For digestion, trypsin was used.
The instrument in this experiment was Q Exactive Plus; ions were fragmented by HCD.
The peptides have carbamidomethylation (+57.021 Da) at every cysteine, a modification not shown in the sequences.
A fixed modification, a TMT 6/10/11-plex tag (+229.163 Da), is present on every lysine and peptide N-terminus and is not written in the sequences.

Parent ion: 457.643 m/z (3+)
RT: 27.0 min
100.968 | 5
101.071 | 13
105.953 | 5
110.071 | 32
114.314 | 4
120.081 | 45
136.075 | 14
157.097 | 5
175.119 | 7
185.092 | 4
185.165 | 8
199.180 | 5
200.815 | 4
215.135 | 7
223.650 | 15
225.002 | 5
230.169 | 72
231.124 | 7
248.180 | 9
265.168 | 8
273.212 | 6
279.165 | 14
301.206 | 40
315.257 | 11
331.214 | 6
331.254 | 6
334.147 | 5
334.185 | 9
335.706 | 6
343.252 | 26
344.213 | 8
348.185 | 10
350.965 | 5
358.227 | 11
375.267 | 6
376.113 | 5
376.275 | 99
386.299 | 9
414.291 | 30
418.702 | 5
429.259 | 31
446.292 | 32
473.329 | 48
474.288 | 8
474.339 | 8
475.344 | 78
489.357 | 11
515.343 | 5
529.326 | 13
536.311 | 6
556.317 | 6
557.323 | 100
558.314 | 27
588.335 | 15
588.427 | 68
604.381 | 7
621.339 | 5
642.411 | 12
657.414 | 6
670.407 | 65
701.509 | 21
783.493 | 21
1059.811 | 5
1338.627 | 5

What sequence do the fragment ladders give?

The precursor at m/z 457.643, charge 3+, has a neutral mass of 1369.907 Da.

y ions: C-terminus first, starting mass water plus a proton (19.018):
y1 376.275: +357.257 = K(+229.16)
y2 475.344: +99.069 = V
y3 588.427: +113.083 = L/I
y4 701.509: +113.082 = L/I
From the final y ion to the full peptide (MH+): 669.41 = an unassigned stretch

b ladder from the N-terminus, baseline proton = 1.007:
b1 301.206: +300.199 = A with the terminal +229.16
b3 557.323: +256.117 = maybe Q + Q
b4 670.407: +113.084 = L/I
b5 783.493: +113.086 = L/I
MH+ less water exceeds the last b ion by 569.41, corresponding to an unassigned stretch

So far the sequence reads A(256.117 Da)LLLVK, with masses in place of the unread parts. L stands for leucine or isoleucine, which have the same mass.

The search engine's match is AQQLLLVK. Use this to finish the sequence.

Gap 256.117 -> QQ (256.117)
The peptide's calculated mass is 1369.906 Da.

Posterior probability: 99%
Explained peaks:
ion	m/z
imm. Q	101.071
whole tag	230.169
a_1	273.212
b_1	301.206
y_1	376.275
y_2	475.344
a_3	529.326
b_3	557.323
y_3	588.427
a_4	642.411
b_4	670.407
y_4	701.509
b_5	783.493